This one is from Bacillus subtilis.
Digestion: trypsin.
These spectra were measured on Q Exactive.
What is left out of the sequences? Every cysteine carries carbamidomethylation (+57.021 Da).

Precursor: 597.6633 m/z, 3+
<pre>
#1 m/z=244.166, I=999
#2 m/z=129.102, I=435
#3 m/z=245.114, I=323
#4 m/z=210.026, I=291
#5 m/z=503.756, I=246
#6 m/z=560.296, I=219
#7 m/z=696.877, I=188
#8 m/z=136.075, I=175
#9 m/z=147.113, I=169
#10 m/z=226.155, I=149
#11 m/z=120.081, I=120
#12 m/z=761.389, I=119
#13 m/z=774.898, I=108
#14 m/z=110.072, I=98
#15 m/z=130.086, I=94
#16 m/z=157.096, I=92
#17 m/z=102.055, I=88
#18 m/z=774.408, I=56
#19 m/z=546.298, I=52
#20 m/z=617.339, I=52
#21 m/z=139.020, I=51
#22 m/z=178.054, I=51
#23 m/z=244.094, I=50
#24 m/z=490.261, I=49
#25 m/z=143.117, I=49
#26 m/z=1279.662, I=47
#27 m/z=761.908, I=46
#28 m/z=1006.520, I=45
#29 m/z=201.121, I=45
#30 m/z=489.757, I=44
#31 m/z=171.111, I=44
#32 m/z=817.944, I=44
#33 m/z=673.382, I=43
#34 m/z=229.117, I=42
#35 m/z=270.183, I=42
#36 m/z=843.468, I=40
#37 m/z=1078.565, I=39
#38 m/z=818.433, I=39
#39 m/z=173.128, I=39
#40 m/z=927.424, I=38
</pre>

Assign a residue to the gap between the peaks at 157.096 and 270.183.
The separation is 113.087, consistent with leucine or isoleucine (L/I) at residue mass 113.084.

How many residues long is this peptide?
Residues: 17.

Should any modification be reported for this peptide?
No modifications to list.

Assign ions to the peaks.
imm(E) 102.055
imm(H) 110.072
a2 129.102
y1-NH3 130.086
y1 147.113
b2 157.096
y2-H2O 226.155
y2 244.166
b3 270.183
b10^2 503.756
b11^2 560.296
y11-NH3^2 617.339
b13^2 673.382
y13^2 696.877
b15^2 774.408
y15^2 817.944
b10 1006.520

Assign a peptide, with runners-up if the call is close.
{"GVIEAAGRDHIIISDPK": "99%"}

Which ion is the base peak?
The peak at m/z 244.166 is assigned to y2, which represents the last 2 residues (PK), charge 1+.

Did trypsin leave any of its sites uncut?
1, namely after R8.